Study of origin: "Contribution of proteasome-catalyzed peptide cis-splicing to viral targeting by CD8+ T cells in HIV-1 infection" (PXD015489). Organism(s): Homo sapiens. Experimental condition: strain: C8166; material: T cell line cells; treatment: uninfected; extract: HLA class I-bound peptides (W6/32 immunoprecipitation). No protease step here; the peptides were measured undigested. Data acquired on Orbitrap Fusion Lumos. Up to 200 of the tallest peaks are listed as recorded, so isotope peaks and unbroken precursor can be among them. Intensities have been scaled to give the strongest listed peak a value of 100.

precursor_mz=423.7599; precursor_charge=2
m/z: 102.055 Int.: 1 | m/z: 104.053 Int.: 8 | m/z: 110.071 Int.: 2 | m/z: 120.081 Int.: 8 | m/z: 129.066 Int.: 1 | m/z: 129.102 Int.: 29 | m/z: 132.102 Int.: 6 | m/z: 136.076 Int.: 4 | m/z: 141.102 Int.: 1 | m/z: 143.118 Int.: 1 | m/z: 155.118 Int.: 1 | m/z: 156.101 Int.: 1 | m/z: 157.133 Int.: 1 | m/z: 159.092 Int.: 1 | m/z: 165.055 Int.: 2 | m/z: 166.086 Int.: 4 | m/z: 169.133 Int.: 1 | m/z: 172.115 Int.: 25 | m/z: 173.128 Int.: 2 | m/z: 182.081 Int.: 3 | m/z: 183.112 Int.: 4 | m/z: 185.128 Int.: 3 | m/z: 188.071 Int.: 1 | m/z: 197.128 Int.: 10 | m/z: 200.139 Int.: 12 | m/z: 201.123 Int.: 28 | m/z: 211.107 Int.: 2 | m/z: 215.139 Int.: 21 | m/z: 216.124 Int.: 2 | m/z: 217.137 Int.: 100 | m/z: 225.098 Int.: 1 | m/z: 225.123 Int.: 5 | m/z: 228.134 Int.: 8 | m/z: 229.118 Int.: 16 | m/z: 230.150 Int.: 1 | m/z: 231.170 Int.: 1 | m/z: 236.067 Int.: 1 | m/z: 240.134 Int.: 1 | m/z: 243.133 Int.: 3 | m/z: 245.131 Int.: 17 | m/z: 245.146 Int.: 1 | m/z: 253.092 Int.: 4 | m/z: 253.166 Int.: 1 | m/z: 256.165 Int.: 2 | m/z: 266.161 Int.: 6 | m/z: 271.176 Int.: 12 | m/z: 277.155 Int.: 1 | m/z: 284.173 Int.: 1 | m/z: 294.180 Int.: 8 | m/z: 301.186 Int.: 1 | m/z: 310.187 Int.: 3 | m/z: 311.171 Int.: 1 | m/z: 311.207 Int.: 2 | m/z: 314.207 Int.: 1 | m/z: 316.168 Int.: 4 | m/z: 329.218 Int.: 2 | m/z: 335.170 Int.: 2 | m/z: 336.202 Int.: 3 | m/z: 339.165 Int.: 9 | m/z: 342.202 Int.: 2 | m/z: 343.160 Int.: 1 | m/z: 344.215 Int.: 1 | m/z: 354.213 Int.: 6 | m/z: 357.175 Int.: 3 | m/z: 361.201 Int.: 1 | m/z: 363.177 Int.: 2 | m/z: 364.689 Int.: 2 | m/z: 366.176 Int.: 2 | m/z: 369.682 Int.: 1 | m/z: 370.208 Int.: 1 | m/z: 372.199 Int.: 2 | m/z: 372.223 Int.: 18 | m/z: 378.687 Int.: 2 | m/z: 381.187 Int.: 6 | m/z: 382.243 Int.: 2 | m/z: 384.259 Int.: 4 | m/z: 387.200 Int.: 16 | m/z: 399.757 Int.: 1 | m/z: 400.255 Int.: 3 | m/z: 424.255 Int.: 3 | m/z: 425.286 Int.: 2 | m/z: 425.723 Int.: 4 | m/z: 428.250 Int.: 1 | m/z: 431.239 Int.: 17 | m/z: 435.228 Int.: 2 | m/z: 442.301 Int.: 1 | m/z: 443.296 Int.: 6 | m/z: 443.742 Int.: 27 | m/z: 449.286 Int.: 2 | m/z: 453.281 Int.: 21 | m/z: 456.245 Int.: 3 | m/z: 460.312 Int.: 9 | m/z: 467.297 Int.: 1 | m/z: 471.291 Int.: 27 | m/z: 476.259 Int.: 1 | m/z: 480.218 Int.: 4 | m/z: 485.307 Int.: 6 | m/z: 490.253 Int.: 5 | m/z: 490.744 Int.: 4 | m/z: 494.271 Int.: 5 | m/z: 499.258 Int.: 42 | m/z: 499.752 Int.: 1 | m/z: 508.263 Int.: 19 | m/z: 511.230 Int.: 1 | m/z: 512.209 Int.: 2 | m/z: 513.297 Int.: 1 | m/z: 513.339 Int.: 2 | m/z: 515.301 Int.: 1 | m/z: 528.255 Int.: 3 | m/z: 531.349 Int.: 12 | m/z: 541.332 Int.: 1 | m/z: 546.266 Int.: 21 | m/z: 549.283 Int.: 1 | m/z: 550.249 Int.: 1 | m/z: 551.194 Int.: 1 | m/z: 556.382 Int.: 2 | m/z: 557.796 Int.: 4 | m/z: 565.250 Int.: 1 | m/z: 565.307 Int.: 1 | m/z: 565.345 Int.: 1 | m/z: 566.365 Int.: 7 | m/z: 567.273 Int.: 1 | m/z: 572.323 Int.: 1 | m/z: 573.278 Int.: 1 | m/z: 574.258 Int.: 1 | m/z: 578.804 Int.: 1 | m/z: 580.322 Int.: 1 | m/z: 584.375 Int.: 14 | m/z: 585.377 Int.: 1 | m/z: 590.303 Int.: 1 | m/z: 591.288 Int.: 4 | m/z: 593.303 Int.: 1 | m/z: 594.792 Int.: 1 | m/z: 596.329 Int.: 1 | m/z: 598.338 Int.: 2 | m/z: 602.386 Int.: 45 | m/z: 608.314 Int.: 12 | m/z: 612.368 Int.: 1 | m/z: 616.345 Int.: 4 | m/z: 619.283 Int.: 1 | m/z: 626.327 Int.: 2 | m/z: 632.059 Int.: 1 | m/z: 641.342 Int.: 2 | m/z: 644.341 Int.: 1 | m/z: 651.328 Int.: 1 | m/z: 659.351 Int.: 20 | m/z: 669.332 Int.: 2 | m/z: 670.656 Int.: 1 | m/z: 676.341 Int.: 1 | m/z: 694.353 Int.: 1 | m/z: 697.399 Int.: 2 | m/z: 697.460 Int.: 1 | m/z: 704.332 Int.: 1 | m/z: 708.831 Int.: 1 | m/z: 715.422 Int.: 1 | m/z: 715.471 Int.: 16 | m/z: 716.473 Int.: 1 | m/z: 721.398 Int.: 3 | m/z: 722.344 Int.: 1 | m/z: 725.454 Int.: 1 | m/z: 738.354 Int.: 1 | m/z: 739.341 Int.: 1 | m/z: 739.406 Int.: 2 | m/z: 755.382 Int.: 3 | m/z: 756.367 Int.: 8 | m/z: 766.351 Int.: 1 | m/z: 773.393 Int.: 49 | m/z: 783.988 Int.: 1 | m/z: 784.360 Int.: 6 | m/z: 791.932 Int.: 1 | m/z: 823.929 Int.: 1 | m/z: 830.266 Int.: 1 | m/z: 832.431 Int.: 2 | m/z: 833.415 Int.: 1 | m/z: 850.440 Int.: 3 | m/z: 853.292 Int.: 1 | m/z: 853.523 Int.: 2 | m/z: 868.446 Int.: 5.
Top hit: MLAAKTVL - very strong
Chemical formula: C38H71N9O10S | Precursor error: +0.9 ppm | Explained intensity: 30% | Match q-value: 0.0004 | Source protein: Nucleolar protein 58 (NOP58, Q9Y2X3) | Protein positions: 361-368 | Observed mass: 845.505 Da
Fragment matches: 104.053 [imm M], 132.102 [y1], 217.137 [a2], 231.170 [y2], 245.131 [b2], 256.165 [internal LAA], 271.176 [internal AAK], 301.186 [internal AKT], 311.207 [internal KTV-H2O], 314.207 [y3-H2O], 316.168 [b3], 329.218 [internal KTV], 372.223 [internal AAKT], 384.259 [internal LAAK], 400.255 [internal AKTV], 442.301 [y4-H2O], 460.312 [y4], 513.339 [y5-H2O], 515.301 [b5], 531.349 [y5], 584.375 [y6-H2O], 585.377 [y6-H2O M+1], 598.338 [b6-H2O], 602.386 [y6], 616.345 [b6], 697.399 [b7-H2O], 697.460 [y7-H2O], 715.422 [b7], 715.471 [y7], 716.473 [y7 M+1]